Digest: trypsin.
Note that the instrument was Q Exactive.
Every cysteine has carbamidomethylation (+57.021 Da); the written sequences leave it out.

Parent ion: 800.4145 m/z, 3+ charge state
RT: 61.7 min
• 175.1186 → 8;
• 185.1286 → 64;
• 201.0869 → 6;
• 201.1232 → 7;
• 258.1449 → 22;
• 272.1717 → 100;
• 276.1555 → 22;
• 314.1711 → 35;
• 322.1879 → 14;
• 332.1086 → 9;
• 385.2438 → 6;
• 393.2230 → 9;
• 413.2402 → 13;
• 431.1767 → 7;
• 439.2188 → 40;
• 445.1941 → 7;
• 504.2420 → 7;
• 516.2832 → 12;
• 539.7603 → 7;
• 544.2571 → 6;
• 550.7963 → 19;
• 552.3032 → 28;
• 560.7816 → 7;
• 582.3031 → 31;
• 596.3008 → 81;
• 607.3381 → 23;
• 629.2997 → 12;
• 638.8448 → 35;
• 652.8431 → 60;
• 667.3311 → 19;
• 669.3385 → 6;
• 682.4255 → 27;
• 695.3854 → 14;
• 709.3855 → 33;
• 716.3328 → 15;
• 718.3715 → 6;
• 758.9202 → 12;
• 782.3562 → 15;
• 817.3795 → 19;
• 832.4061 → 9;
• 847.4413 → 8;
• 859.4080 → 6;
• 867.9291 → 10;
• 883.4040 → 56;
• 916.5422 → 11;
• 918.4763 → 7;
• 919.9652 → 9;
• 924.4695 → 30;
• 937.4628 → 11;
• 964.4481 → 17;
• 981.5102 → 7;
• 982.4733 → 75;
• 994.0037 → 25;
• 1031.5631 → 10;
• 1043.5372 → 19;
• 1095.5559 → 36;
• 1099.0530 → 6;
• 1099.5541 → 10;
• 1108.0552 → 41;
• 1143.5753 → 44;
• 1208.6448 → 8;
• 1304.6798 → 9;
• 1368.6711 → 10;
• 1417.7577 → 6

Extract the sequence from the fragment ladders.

The precursor ion (m/z 800.4145, charge 3+) has a neutral mass of 2398.222 Da.

The y ions, taken from the C-terminus, build up from water plus a proton (19.018):
y2 276.1555: +257.1377 = a mass that would fit E + K, or R + T
y3 439.2188: +163.0633 = Y
y4 552.3032: +113.0844 = L/I
y5 667.3311: +115.0279 = D
y6 782.3562: +115.0251 = D
y7 883.4040: +101.0478 = T
y8 982.4733: +99.0693 = V
y9 1095.5559: +113.0826 = L/I
y10 1208.6448: +113.0889 = L/I
y11 1368.6711: +160.0263 = C(+57.02)
Subtract the last y ion from the whole peptide (MH+): 1030.56 = an unassigned stretch

From the N-terminus, the b series, with one proton (1.007) as its origin:
b2 185.1286: +184.1213 = a mass that would fit A + L/I
b3 314.1711: +129.0425 = E
b4 413.2402: +99.0691 = V
b6 682.4255: +269.1853 = a mass that would fit L/I + R
b8 916.5422: +234.1167 = a mass that would fit A + Y, or F + S, or H + P
b9 1031.5631: +115.0209 = D
b11 1304.6798: +273.1167 = a mass that would fit C(+57.02) + L/I, or S + W
b12 1417.7577: +113.0779 = L/I

Together the steps give [gap 184.1213]EV[gap 269.1853][gap 234.1167]DCLLVTDDLY[gap 257.1377], with each open stretch written as its mass. I and L are not distinguished.

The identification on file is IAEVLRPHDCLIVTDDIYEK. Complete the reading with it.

The gap of 184.1213 is IA, calculated 184.121.
The gap of 269.1853 is LR, calculated 269.185.
The gap of 234.1167 is PH, calculated 234.112.
The gap of 257.1377 is EK, calculated 257.138.
Its calculated mass is 2398.220 Da, and the precursor gives 2398.222.

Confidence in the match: very high, 99%
Assigned peaks:
mz,ion
276.1555,y2
439.2188,y3
552.3032,y4
667.3311,y5
782.3562,y6
883.4040,y7
982.4733,y8
1095.5559,y9
1208.6448,y10
1368.6711,y11
859.4080,y14++
937.4628,y15++
994.0037,y16++
1043.5372,y17++
1108.0552,y18++
1143.5753,y19++
185.1286,b2
314.1711,b3
413.2402,b4
682.4255,b6
916.5422,b8
1031.5631,b9
516.2832,b9++
596.3008,b10++
1304.6798,b11
652.8431,b11++
1417.7577,b12
709.3855,b12++
758.9202,b13++
924.4695,b16++
258.1449,y2-H2O
1099.0530,y18-H2O++
1099.5541,y18-NH3++
385.2438,a4
201.0869,internal AE
201.1232,internal VT
332.1086,internal TDD
431.1767,internal VTDD
445.1941,internal TDDI